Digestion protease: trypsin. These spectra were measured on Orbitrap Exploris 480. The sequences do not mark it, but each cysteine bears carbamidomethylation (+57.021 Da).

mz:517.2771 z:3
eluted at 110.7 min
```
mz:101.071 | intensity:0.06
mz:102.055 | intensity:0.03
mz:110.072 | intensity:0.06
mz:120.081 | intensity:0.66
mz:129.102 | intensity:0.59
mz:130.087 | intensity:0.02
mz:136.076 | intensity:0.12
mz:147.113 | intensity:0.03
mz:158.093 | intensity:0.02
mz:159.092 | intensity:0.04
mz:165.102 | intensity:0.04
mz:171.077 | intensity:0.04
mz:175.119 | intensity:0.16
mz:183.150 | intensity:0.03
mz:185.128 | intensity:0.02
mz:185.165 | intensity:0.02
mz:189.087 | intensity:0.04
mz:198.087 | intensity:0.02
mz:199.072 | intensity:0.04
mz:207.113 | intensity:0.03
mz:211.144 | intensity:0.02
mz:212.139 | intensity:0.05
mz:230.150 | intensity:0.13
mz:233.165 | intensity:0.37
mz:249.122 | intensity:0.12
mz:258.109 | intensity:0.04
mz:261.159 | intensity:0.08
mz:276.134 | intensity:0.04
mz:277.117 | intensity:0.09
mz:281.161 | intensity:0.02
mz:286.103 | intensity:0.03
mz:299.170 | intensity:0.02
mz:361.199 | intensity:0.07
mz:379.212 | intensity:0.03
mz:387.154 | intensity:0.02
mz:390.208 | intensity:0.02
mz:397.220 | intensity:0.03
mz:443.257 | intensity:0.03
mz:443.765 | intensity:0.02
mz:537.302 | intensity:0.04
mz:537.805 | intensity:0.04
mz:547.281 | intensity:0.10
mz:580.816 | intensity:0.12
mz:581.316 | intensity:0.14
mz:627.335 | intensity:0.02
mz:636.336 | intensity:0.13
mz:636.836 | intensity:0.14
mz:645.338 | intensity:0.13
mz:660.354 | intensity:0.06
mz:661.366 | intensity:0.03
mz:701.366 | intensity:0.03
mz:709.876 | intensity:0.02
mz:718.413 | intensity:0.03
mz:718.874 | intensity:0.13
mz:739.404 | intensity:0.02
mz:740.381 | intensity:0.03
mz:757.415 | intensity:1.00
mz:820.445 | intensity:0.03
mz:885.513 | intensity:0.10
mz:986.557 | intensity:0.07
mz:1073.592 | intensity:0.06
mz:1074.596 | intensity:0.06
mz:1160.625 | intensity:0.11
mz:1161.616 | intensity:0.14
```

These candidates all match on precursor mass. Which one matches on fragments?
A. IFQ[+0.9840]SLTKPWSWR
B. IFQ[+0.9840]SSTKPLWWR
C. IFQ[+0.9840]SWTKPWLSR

Chosen: B (IFQ[+0.9840]SSTKPLWWR).

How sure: very high
Peak annotations:
* 175.119 = y1
* 361.199 = y2
* 547.281 = y3
* 660.354 = y4
* 757.415 = y5
* 379.212 = y5^2
* 885.513 = y6
* 443.257 = y6^2
* 986.557 = y7
* 1073.592 = y8
* 537.302 = y8^2
* 1160.625 = y9
* 580.816 = y9^2
* 645.338 = y10^2
* 718.874 = y11^2
* 261.159 = b2
* 390.208 = b3
* 158.093 = y1-NH3
* 740.381 = y5-NH3
* 636.336 = y10-H2O^2
* 709.876 = y11-H2O^2
* 233.165 = a2
* 171.077 = internal ST-H2O
* 183.150 = internal PL-CO
* 189.087 = internal ST
* 211.144 = internal PL
* 212.139 = internal TK-H2O
* 230.150 = internal TK
* 249.122 = internal FQ[+0.9840]-CO
* 277.117 = internal FQ[+0.9840]
* 120.081 = Imm-F
* 159.092 = Imm-W
* 537.805 = y8^2 iso1
* 581.316 = y9^2 iso1
* 636.836 = y10-H2O^2 iso1
* 1074.596 = y8 iso1